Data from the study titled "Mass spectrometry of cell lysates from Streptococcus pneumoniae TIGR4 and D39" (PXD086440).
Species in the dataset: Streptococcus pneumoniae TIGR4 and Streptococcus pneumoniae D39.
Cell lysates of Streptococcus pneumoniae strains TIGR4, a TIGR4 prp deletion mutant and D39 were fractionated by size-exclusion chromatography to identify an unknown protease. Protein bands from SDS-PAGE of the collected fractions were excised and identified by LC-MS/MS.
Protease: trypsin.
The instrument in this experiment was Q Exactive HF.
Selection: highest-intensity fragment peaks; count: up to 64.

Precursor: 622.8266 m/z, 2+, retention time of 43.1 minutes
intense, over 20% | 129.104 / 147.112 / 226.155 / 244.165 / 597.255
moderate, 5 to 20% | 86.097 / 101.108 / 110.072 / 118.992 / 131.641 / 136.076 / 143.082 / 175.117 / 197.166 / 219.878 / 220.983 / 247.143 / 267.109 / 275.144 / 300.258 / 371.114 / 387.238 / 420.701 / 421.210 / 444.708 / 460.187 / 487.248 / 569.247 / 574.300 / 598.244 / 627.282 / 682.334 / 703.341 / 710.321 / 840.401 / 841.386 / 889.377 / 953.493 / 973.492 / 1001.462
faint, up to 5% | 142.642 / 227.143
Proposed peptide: KYLHEC[Carbamidomethyl]GLPK (almost certain, 99%)
PTMs: carbamidomethylation on C6
Formula: C56H89N15O15S
Calculated monoisotopic mass: 1243.6383 Da
Precursor mass error: +0.3 ppm
Share of listed intensity explained: 47%
Backbone bonds with an ion: 7 of 9
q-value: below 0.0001
Protein's organism: Streptococcus pneumoniae
Measured neutral mass: 1243.639 Da
Residues the ladder does not order: K1-Y2, C6-G7
Fragment matches:
m/z 244.17: y2
m/z 226.16: y2-H2O
m/z 147.11: y1
m/z 840.40: y7
m/z 86.10: Imm-L/I
m/z 136.08: Imm-Y
m/z 420.70: y7²⁺
m/z 703.34: y6
m/z 387.24: b3-H2O
m/z 953.49: y8
m/z 110.07: Imm-H
m/z 267.11: internal HE
m/z 574.30: y5
m/z 101.11: a1
m/z 444.71: b7²⁺
m/z 460.19: internal EC[Carbamidomethyl]GL